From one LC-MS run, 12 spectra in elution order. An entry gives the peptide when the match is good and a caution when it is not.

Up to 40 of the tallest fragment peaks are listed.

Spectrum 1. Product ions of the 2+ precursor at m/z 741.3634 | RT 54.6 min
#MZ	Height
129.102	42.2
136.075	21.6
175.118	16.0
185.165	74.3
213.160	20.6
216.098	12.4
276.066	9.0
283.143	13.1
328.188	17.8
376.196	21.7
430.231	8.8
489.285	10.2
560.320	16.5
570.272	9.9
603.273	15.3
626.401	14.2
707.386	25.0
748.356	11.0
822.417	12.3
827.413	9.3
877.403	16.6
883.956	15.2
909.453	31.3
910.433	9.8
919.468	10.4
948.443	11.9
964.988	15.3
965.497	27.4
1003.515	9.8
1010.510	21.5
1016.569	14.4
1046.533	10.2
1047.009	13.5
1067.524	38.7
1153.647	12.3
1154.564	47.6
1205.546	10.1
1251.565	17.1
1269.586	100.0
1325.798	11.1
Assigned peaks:
175.118: y1 +R
376.196: y3 +SN
489.285: y4 +L
560.320: y5 +A
707.386: y6 +F
822.417: y7 +D
909.453: y8 +S
1010.510: y9 +T
1067.524: y10 +G
1154.564: y11 +S
1269.586: y12 +D
213.160: b2 +VI
328.188: b3 +D
1251.565: y12-18
185.165: a2
Leading candidate: VIDSGTSDFALSNR 99%
Elemental formula: C62H100N18O24
Matched intensity: 57%
Bonds covered: 11 of 13
Order not shown by the fragments: V1-I2, S12-N13

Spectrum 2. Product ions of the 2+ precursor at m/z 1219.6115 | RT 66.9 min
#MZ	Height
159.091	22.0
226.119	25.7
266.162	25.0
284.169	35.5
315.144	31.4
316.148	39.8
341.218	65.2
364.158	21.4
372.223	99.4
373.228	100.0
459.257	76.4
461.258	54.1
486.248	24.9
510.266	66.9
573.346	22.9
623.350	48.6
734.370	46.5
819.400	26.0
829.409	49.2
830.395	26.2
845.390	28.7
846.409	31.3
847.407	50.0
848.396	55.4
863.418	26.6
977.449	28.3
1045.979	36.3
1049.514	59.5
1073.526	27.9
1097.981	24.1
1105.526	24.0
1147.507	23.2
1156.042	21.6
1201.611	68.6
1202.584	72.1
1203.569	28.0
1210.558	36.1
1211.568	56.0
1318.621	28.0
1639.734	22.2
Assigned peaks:
846.409: y7
1202.584: y10 +NEL
372.223: b4
830.395: b8
829.409: y7-17
1105.526: b10-18
Leading candidate: KAATDDDLHRINELIQGNMQR 60%

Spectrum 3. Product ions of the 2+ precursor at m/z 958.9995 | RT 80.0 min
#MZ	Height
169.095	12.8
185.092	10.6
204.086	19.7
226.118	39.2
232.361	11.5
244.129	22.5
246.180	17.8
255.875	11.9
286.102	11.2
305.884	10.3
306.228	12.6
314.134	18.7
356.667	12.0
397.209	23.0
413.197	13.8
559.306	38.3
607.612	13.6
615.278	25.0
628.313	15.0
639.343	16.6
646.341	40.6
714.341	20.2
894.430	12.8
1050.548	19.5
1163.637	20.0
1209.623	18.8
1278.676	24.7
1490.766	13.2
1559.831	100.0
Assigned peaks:
246.180: y2 +VK
559.306: y5 +PSE
646.341: y6 +S
1050.548: y9 +YQL
1163.637: y10 +L
1278.676: y11 +D
1559.831: y14 +PAL
639.343: b7
169.095: PA internal
185.092: SP internal
244.129: DK internal
314.134: PSE internal
397.209: PALD internal
Leading candidate: GGDKPALDLYQLSPSEVK 90%
Elemental formula: C85H137N21O29
Matched intensity: 58%
Bonds covered: 7 of 17
Order not shown by the fragments: G1-K4, P5-L7, Y10-L12, P14-E16, V17-K18

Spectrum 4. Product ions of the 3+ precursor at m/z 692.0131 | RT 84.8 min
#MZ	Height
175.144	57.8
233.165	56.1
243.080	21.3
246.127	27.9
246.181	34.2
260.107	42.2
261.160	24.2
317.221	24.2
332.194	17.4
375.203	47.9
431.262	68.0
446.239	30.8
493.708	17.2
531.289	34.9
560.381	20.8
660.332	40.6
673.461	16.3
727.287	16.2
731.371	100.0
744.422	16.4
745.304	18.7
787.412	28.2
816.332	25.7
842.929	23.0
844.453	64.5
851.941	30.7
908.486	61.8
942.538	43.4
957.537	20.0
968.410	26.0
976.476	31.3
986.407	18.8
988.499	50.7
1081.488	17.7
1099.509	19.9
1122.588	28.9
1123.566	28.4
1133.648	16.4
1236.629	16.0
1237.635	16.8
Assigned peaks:
332.194: y3 +QGK
531.289: y5 +AQ
660.332: y6 +E
731.371: y7 +A
844.453: y8 +L
957.537: y9 +L
745.304: b7
816.332: b8 +A
727.287: b7-18
986.407: b10-18
Leading candidate: EGTQEEAASTLLLAEAQQGK 90%
Elemental formula: C86H144N24O35
Matched intensity: 27%
Bonds covered: 8 of 19
Order not shown by the fragments: E1-A7, S9-L11, A16-Q17, Q18-K20

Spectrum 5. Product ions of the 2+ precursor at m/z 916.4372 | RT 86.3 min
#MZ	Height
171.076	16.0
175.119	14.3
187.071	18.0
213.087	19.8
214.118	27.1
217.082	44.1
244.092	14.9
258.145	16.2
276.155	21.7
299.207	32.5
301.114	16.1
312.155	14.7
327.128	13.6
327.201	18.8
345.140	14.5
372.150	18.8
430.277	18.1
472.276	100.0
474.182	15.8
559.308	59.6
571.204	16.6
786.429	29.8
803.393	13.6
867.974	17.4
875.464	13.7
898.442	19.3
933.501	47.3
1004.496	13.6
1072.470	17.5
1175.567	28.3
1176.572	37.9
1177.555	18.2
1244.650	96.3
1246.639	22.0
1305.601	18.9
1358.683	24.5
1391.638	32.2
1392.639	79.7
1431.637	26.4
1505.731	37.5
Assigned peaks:
276.155: y2 +EK
472.276: y4 +PV
559.308: y5 +S
786.429: y7 +NL
933.501: y8 +F
1244.650: y11 +PDV
1358.683: y12 +N
217.082: b2 +TD
345.140: b4 +AG
474.182: b5 +E
258.145: y2-18
327.128: b4-18
187.071: DA internal
213.087: PD internal
244.092: EN internal
301.114: GEN internal
312.155: PDV internal
372.150: AGEN internal
Leading candidate: TDAGENPDVFNLSPVEK 99%
Elemental formula: C79H122N20O30
Matched intensity: 52%
Bonds covered: 9 of 16
Order not shown by the fragments: T1-D2, A3-G4, P7-V9, N11-L12, P14-V15, E16-K17

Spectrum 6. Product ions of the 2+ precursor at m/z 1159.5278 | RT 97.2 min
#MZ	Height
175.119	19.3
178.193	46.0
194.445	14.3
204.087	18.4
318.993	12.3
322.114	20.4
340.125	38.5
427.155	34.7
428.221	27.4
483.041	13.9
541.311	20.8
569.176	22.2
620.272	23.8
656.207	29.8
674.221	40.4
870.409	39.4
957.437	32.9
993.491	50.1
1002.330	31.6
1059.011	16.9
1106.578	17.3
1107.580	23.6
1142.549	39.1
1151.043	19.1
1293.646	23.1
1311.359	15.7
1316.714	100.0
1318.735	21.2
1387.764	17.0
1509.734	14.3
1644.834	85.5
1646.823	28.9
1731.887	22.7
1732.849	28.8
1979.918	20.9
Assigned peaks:
175.119: y1 +R
993.491: y9
1106.578: y10 +I
1316.714: y12 +PI
1387.764: y13 +A
1644.834: y15 +PC[+57.0215]
1731.887: y16 +S
340.125: b3 +SDH
427.155: b4 +S
674.221: b6 +C[+57.0215]S
1002.330: b9 +PC[+57.0215]A
322.114: b3-18
569.176: b5-18
656.207: b6-18
1107.580: y10 13C
Leading candidate: SDHSC[+57.0215]SPC[+57.0215]APIIGEYAGEVLR 90%
Elemental formula: C97H152N28O34S2
Matched intensity: 54%
Bonds covered: 9 of 20
Order not shown by the fragments: S1-H3, P7-C8, P10-I11, G13-L20

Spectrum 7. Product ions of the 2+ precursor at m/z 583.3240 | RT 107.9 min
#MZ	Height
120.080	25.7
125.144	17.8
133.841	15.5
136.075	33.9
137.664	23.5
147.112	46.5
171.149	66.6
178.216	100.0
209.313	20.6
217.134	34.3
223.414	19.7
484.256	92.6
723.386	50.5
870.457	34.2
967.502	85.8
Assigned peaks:
147.112: y1 +K
723.386: y6
870.457: y7 +F
967.502: y8 +P
484.256: y8^2
171.149: a2
120.080: F immonium
Leading candidate: VVPFC[+57.0215]GVFLK 90%
Elemental formula: C57H88N12O12S
Matched intensity: 60%
Bonds covered: 4 of 9
Order not shown by the fragments: C5-L9

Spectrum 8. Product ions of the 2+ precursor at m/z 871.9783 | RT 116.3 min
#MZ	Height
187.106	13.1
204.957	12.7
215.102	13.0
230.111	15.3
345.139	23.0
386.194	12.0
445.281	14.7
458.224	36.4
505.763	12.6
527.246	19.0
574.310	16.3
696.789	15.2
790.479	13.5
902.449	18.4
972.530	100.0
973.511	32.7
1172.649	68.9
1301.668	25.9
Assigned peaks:
445.281: y4
574.310: y5 +E
972.530: y9
1172.649: y11 +SL
230.111: b3 +SAA
345.139: b4 +D
458.224: b5 +L
Leading candidate: SAADLISLPTTVEGLQK 90%
Elemental formula: C76H131N19O27
Matched intensity: 59%
Bonds covered: 7 of 16
Order not shown by the fragments: S1-A3, S7-L8, P9-V12, G14-K17

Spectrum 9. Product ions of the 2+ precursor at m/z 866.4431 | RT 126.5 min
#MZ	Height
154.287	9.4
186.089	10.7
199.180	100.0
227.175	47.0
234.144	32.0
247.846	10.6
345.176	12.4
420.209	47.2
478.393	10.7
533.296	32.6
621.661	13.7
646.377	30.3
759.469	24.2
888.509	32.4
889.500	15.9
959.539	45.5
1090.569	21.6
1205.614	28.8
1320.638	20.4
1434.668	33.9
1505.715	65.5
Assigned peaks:
234.144: y2 +SK
420.209: y4 +GE
533.296: y5 +L
646.377: y6 +L
759.469: y7 +L
888.509: y8 +E
959.539: y9 +A
1090.569: y10 +M
1205.614: y11 +D
1320.638: y12 +D
1434.668: y13 +N
1505.715: y14 +A
227.175: b2 +LI
345.176: y3-18
199.180: a2
186.089: AN internal
Leading candidate: LIANDDMAELLLGESK 99%
Elemental formula: C74H126N18O27S
Matched intensity: 91%
Bonds covered: 12 of 15
Order not shown by the fragments: G13-E14, S15-K16

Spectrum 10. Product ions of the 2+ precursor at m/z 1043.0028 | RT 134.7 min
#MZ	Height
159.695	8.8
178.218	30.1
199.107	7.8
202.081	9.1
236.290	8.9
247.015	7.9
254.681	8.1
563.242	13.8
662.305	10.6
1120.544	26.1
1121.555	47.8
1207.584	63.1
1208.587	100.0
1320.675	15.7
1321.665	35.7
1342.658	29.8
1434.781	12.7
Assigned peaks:
1120.544: y9
1207.584: y10 +S
1320.675: y11 +I
202.081: b2 +SN
Leading candidate: SNFDSTLISPNSVFSQWR 60%

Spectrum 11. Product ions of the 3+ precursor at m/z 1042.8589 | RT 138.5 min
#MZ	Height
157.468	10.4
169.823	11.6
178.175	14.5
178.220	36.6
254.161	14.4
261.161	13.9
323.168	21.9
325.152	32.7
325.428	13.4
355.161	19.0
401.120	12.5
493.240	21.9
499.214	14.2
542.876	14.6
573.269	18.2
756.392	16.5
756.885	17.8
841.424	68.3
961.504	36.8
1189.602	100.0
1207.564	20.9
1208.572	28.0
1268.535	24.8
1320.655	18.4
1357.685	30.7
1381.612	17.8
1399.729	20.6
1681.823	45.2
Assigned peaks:
961.504: y8
1189.602: y10 +PM
1357.685: y12 +PA
756.392: y14^2 +PG
1681.823: y16 +P[+15.9949]G
841.424: y16^2
261.161: b2 +LF
325.152: P[+15.9949]GPG internal
355.161: QPE internal
493.240: P[+15.9949]GPGPA internal
Leading candidate: LFFSQQQPEQLVP[+15.9949]GPGPAPMPSDFQVLR 50% or LFFSQQQPEQLVPGP[+15.9949]GPAPMPSDFQVLR 10%
These differ only in where the modification sits.

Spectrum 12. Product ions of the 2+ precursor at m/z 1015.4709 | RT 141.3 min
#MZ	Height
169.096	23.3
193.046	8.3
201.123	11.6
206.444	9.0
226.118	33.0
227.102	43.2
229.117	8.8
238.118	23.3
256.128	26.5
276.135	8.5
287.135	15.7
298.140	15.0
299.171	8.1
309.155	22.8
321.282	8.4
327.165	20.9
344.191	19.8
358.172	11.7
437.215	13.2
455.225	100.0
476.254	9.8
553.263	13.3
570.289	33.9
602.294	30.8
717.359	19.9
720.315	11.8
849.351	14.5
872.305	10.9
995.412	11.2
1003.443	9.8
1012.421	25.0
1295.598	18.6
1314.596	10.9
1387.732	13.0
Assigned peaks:
570.289: y6
717.359: y7 +F
229.117: b2 +DL
720.315: b6
849.351: b7 +E
1012.421: b8 +Y
226.118: y2-18
227.102: y2-17
455.225: y5-18
553.263: y6-17
298.140: b3-18
995.412: b8-17
1295.598: b11-18
201.123: a2
169.096: PA internal
238.118: PAS-18 internal
256.128: PAS internal
276.135: FQ internal
287.135: SAQ internal
327.165: PASA internal
358.172: ASAQ internal
Leading candidate: DLSFQEEYSTLFPASAQP 90%
Elemental formula: C92H132N20O32
Matched intensity: 74%
Bonds covered: 6 of 17
Order not shown by the fragments: D1-L2, S3-E6, S9-L11, P13-P18

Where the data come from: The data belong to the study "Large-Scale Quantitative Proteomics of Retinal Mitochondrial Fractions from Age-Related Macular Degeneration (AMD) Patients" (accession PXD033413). The sample derives from Homo sapiens. Protease: trypsin. Instrument | Orbitrap Fusion Lumos.